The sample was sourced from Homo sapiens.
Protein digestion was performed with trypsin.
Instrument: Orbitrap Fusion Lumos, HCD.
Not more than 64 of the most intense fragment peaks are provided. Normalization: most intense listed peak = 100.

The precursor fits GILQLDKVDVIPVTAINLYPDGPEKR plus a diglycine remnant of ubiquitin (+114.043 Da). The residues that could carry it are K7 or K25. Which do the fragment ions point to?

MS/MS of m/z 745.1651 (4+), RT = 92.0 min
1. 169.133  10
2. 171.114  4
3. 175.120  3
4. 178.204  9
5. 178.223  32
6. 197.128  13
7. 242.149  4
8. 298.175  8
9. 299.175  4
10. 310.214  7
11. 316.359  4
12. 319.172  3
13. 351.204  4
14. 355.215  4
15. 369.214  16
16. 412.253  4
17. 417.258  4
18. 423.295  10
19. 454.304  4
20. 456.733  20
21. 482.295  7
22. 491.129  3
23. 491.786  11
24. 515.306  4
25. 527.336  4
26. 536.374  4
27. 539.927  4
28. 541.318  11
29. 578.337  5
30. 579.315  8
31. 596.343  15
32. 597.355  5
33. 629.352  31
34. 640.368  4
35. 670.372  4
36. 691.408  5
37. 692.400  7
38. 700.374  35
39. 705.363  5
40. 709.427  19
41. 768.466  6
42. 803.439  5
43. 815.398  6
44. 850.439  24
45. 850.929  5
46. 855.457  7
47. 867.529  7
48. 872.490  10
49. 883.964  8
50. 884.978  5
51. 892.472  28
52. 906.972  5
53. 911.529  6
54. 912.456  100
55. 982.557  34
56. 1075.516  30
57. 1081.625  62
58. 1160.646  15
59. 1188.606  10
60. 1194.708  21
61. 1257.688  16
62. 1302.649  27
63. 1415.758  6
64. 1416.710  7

The residue carrying it is K25: GILQLDKVDVIPVTAINLYPDGPEK[+114.0429]R. y5 at 700.374, y7 at 912.456 and b9 at 982.557 can be explained by K25 but not by K7.

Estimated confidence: high
Peak assignments: {"169.133": "internal PV-28", "171.114": "b2", "175.120": "y1", "197.128": "internal PV", "242.149": "internal LQ", "298.175": "internal PVT", "310.214": "internal VIP", "369.214": "internal PVTA", "412.253": "b4", "417.258": "y2", "456.733": "y7^2+", "482.295": "internal PVTAI", "491.786": "b9^2+", "541.318": "b10^2+", "596.343": "internal PVTAIN", "640.368": "b6", "700.374": "y5", "768.466": "b7", "815.398": "y6", "867.529": "b8", "883.964": "y15-17^2+", "892.472": "y15^2+", "912.456": "y7", "982.557": "b9", "1075.516": "y8", "1081.625": "b10", "1160.646": "y20-18^2+", "1188.606": "y9", "1194.708": "b11", "1302.649": "y10"}